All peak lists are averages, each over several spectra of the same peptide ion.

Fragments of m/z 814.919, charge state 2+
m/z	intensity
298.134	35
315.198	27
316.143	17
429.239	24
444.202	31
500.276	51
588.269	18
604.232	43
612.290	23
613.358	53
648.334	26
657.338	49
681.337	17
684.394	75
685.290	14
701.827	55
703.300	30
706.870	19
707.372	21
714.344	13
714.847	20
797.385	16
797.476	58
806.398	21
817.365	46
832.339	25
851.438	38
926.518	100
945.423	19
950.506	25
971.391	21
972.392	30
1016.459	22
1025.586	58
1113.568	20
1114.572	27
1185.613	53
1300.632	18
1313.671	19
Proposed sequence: DTVQC[+57.0215]VELAIANPAK
Probability correct: 0.99
Modified residues: carbamidomethylation on C5 | Molecular formula: C69H117N19O24S | Intensity explained: 70%
Annotated peaks: 315.198 [y3], 429.239 [y4], 500.276 [y5], 613.358 [y6], 684.394 [y7], 797.476 [y8], 926.518 [y9], 1025.586 [y10], 1185.613 [y11], 1313.671 [y12], 657.338 [y12++], 706.870 [y13++], 316.143 [b3], 444.202 [b4], 604.232 [b5], 703.300 [b6], 832.339 [b7], 945.423 [b8], 1016.459 [b9], 648.334 [y12-H2O++], 298.134 [b3-H2O], 685.290 [b6-H2O], 806.398 [p-NH3++], 707.372 [y13++ isotope]

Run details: Source species: Zea mays. Fragmentation was carried out by CID.